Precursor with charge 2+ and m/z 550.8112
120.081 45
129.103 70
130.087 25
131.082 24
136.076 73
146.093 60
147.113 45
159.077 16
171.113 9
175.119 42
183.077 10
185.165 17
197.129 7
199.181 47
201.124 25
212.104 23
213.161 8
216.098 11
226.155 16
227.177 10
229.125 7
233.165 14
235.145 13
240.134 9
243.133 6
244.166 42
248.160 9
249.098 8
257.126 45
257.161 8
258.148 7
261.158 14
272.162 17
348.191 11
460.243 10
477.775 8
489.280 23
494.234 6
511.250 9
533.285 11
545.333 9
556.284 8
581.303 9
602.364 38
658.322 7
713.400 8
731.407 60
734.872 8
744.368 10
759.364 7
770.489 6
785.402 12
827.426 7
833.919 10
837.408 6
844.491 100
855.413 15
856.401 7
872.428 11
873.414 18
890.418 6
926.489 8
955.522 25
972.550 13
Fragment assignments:
175.119  y1 +R
489.280  y4 +SQV
602.364  y5 +L
731.407  y6 +E
844.491  y7 +L
972.550  y8 +Q
257.126  b2 +[Carbamidomethyl]-AQ
827.426  b7
926.489  b8 +V
257.161  y2-NH3
713.400  y6-H2O
955.522  y8-NH3
477.775  y8-H2O^2
Top hit: [Carbamidomethyl]-AQLELSQVR
Estimated probability: 0.90
Alternatives: none in contention
Modifications: carbamidomethylation on the N-terminus; Chemical formula: C46H81N15O16; Calculated mass: 1099.5986 Da; Precursor error: +8.4 ppm; Intensity explained: 31%; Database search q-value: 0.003; Residues the ladder does not order: S6-Q7

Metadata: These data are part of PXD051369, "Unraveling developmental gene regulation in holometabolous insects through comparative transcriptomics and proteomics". This one is from Bombyx mori. Recorded for this sample: material: whole animal; time: pupa, day 3 post-pupation; stage: pupa. enzyme=trypsin. Mass spectrometer: Orbitrap Exploris 480. Fragmentation method: HCD.